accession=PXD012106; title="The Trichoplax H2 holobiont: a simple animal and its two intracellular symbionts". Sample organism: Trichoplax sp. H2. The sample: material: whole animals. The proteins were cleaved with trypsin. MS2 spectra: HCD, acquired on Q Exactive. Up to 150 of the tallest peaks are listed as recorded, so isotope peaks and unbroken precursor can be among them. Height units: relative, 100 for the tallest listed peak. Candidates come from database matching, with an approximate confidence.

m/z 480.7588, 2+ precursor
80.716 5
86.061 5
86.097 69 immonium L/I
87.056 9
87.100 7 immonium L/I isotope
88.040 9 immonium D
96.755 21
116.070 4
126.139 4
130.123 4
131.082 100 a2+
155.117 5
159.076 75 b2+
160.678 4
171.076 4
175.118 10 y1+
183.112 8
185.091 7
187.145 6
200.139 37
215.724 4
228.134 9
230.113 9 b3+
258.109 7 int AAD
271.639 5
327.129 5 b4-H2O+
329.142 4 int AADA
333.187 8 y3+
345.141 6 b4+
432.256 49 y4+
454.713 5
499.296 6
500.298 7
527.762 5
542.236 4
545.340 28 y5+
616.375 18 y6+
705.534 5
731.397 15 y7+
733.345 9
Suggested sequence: SAADAIVSAR [confident, 99%]
PTMs: none | Chemical formula: C39H69N13O15 | Error: -0.6 ppm | Intensity explained: 70% | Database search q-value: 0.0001 | Source protein: dihydropyrimidinase (TRIADDRAFT_63495, B3RL36) | Location: 312-321